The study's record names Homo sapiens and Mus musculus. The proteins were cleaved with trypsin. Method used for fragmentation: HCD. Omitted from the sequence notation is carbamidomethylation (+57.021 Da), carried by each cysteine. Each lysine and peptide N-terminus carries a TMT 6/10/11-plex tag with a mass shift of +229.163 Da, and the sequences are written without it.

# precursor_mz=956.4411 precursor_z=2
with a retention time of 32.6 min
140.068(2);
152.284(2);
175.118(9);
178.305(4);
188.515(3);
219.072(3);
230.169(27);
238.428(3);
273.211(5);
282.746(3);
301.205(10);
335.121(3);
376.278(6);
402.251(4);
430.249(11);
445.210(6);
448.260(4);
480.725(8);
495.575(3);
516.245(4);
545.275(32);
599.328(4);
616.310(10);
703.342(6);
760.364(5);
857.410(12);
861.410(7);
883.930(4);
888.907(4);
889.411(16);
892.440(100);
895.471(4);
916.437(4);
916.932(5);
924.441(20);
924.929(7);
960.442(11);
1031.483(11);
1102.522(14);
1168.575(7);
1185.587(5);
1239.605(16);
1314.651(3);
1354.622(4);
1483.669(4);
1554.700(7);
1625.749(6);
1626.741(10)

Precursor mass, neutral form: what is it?
A neutral mass of 1910.868 Da follows from (m/z − 1.00728) × 2.

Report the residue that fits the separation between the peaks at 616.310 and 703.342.
Subtraction gives 87.032, which matches the residue mass of serine (S) (87.032).

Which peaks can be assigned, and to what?
545.275 b3, 230.169 whole tag, 924.441 precursor-CH4SO(2+), 889.411 b7, 1102.522 b10, 1031.483 b9, 430.249 b2, 960.442 b8, 616.310 b4, 301.205 b1, 175.118 y1, 861.410 a7, 703.342 b5, 760.364 b6, 273.211 a1, 599.328 y5-CH4SO, 402.251 a2

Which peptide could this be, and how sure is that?
AEDASGEAAAM(ox)LNNM(ox)R [99%]

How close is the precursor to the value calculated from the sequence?
Error +0.6 ppm vs. calculated m/z 956.4405.

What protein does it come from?
Solute carrier family 12 member 5 (SLC12A5, Q9H2X9, Homo sapiens), residues 239 to 254; it is shared, with other genes numbering 1.

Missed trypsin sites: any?
Missed cleavages: none.

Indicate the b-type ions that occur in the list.
b1, b2, b3, b4, b5, b6, b7, b8, b9 and b10.